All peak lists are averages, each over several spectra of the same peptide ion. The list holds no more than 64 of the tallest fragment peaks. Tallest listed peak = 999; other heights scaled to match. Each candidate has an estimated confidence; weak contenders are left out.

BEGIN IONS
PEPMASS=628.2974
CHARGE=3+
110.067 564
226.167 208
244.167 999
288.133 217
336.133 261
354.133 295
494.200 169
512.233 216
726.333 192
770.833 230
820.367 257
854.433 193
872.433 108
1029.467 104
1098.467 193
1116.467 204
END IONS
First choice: SEHGTLTSSESHSEAVPK
Probability correct: 0.90
Bond coverage: 6 of 17; Protein match: Disks large-associated protein 4 (Dlgap4, P97839); Protein positions: 644-661; Taxon: Rattus norvegicus; Stretches of unproven order: S1-H3, G4-T7, S8-E10, H12-A15, P17-K18
Fragment assignments:
* 244.167 = y2
* 854.433 = y8
* 354.133 = b3
* 726.333 = b7
* 1029.467 = b10
* 1116.467 = b11
* 770.833 = b15++
* 820.367 = b16++
* 336.133 = b3-H2O
* 494.200 = b5-H2O
* 1098.467 = b11-H2O

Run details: This one is from Rattus norvegicus. Fragmentation type: CID.